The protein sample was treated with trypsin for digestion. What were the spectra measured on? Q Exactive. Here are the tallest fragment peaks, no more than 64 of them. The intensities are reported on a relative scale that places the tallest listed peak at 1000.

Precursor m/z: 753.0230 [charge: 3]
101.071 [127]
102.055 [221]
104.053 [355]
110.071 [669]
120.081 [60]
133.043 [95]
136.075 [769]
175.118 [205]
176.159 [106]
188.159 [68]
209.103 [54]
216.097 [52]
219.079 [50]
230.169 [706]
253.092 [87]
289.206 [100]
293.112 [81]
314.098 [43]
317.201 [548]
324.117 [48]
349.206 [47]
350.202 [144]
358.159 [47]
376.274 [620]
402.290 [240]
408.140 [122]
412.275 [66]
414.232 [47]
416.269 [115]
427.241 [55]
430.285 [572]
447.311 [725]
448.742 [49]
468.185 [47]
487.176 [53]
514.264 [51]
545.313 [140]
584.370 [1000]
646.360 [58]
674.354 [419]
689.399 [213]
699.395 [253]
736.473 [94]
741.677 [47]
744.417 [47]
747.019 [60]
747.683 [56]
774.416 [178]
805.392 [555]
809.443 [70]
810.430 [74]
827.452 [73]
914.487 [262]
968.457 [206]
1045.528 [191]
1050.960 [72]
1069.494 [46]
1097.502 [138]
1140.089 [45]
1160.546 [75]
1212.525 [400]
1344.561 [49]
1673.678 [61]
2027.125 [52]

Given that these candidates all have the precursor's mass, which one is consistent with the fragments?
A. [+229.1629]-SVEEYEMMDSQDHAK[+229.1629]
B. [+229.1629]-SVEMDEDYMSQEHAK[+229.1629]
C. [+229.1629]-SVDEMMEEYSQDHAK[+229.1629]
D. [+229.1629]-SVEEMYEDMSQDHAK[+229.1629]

Which one? D, [+229.1629]-SVEEMYEDMSQDHAK[+229.1629]. How many b and y ions match? 15 for A, 7 for B, 11 for C and 19 for D.

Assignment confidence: confident, 99%
Annotated peaks: 376.274 [y1], 447.311 [y2], 584.370 [y3], 699.395 [y4], 350.202 [y4 2+], 827.452 [y5], 414.232 [y5 2+], 914.487 [y6], 1045.528 [y7], 1160.546 [y8], 317.201 [b1], 416.269 [b2], 545.313 [b3], 674.354 [b4], 805.392 [b5], 968.457 [b6], 1097.502 [b7], 1212.525 [b8], 1673.678 [b12], 430.285 [y2-NH3], 809.443 [y5-H2O], 810.430 [y5-NH3], 448.742 [y6-H2O 2+], 514.264 [y7-H2O 2+], 289.206 [a1], 646.360 [a4], 747.019 [prec-H2O 3+], 209.103 [internal HA], 216.097 [internal SQ], 219.079 [internal MS], 253.092 [internal DH], 293.112 [internal YE], 358.159 [internal VEE], 408.140 [internal YED], 468.185 [internal SQDH], 101.071 [immonium Q], 102.055 [immonium E], 104.053 [immonium M], 110.071 [immonium H], 136.075 [immonium Y], 230.169 [intact tag]